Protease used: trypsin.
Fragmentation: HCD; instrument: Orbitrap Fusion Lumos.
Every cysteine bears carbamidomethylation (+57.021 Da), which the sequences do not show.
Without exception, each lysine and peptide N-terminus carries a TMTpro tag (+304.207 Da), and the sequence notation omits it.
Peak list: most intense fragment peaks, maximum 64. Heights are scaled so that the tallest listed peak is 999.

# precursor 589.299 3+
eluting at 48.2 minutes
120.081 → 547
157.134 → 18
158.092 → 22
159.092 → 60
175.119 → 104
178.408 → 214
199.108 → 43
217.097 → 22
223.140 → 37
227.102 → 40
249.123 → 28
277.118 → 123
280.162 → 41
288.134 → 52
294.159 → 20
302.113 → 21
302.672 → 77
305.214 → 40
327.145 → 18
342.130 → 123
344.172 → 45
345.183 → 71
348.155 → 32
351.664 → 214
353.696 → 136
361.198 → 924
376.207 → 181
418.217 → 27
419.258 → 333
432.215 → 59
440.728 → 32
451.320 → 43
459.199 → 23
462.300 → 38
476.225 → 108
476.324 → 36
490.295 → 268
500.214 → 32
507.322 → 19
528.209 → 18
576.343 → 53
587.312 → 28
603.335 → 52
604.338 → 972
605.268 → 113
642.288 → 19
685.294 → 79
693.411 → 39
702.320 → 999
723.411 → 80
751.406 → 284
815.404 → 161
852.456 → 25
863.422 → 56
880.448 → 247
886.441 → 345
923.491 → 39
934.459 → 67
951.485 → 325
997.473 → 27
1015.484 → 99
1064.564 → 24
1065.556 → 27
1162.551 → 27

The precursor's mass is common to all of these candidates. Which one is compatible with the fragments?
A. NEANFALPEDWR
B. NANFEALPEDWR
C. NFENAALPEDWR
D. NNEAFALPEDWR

B, namely NANFEALPEDWR. Matches (b and y ions) = 12 for A, 17 for B, 12 for C and 12 for D.

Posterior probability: 99%
Peak labels: imm F (120.08), y1-NH3 (158.09), imm W (159.09), y1 (175.12), PE-CO internal (199.11), PE internal (227.10), FE-CO internal (249.12), FE internal (277.12), DW internal (302.11), whole tag (305.21), PED internal (342.13), y2-NH3 (344.17), FEA internal (348.16), y5 2+ (351.66), y2 (361.20), b1 (419.26), y3-NH3 (459.20), a2 (462.30), y3 (476.23), b2 (490.30), PEDW internal (528.21), a3 (576.34), b3-NH3 (587.31), b3 (604.34), y4 (605.27), y5-NH3 (685.29), y5 (702.32), a4 (723.41), b4 (751.41), y6 (815.40), a5 (852.46), b5-NH3 (863.42), b5 (880.45), y7 (886.44), a6 (923.49), b6-NH3 (934.46), b6 (951.49), y8-H2O (997.47), y8 (1015.48), b7 (1064.56), y9 (1162.55)